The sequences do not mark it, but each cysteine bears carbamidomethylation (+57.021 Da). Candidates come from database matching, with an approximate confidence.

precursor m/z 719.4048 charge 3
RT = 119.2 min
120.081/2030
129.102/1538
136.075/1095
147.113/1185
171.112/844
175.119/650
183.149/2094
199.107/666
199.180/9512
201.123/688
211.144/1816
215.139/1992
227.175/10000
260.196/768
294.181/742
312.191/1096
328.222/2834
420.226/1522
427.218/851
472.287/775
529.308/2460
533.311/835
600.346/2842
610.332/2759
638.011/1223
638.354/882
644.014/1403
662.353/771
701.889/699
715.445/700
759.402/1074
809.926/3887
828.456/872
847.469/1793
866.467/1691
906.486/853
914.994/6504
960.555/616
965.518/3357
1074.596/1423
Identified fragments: y1 +K at 147.113 | y2 +L at 260.196 | y3 +C at 420.226 | y4 +I at 533.311 | y5 +E at 662.353 | y7 +GK at 847.469 | y8 +L at 960.555 | y9 +N at 1074.596 | y12^2+ +QTV at 701.889 | y13^2+ +D at 759.402 | y14^2+ +T at 809.926 | y15^2+ +L at 866.467 | y16^2+ +P at 914.994 | y16^3+ at 610.332 | y17^2+ +T at 965.518 | y17^3+ at 644.014 | b2 +IL at 227.175 | b3 +T at 328.222 | y1-H2O at 129.102 | y16-NH3^2+ at 906.486 | a2 at 199.180 | internal LG at 171.112 | internal PL-CO at 183.149 | internal TP at 199.107 | internal TV at 201.123 | internal PL at 211.144 | internal LT at 215.139 | internal LTP-H2O at 294.181 | internal LTP at 312.191 | internal PLTD at 427.218
Assignment: ILTPLTDQTVNLGKEICLK [almost certain]
Molecular formula: C95H166N24O30S
Matched intensity: 83%
Cleavages seen: 14 of 18
From protein: Myosin-binding protein C, slow-type (MYBPC1, Q00872)
Location: 435-453
Species: Homo sapiens
Measured neutral mass: 2155.193 Da

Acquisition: In terms of species, the sample is from Homo sapiens. Experimental condition: method: strong cation exchange fractionation; extract: strong cation exchange peptide fraction; fraction: SCX fraction 5. Digest: trypsin. Precursor fragmentation: HCD.